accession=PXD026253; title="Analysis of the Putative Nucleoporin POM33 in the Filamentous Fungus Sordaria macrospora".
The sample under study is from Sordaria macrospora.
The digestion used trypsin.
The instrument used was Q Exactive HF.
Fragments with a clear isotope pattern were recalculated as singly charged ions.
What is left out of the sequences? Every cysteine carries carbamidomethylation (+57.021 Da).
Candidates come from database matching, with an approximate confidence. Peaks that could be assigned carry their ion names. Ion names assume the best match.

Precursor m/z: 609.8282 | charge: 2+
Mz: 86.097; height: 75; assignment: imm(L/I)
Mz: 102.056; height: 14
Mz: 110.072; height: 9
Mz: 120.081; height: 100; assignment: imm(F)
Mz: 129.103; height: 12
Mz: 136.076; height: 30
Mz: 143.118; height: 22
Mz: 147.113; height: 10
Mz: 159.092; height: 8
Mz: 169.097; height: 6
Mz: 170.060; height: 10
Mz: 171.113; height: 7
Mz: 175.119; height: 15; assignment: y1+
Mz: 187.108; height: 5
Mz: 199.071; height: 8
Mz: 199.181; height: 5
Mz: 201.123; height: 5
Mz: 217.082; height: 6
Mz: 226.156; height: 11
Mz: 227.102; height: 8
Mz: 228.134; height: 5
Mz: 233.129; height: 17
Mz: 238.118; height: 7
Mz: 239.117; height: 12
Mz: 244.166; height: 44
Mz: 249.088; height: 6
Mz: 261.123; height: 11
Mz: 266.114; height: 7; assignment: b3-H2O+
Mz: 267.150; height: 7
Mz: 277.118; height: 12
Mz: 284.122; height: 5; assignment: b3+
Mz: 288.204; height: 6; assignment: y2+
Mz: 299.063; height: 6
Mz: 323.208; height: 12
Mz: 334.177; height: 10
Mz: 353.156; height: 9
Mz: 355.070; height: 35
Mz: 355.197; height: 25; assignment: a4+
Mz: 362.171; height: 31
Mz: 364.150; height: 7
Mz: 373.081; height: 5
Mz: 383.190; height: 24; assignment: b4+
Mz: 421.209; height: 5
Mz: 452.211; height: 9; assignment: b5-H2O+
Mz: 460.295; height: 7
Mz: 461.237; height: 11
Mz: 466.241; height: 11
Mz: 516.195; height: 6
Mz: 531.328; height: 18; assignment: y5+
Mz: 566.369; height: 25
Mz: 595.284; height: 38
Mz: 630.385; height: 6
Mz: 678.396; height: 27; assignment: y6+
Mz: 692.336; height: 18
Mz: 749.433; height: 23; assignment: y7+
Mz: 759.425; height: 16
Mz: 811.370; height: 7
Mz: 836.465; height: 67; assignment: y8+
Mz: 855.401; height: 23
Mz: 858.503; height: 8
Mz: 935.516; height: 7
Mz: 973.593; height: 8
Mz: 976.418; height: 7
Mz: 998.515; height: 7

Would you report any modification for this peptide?
Yes, the peptide has cyclisation to pyroglutamate on the N-terminus.

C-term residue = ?
Arginine (R).

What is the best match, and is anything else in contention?
* [Gln->pyro-Glu]-QTAVSAFATALR: 0.99

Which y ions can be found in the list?
y1, y2, y5, y6, y7 and y8.

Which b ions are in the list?
b3 and b4.

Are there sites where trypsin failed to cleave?
No missed sites.

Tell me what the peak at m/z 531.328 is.
Ion: y5+. m/z: 531.328. Corresponds to the last 5 residues (ATALR), charge 1+.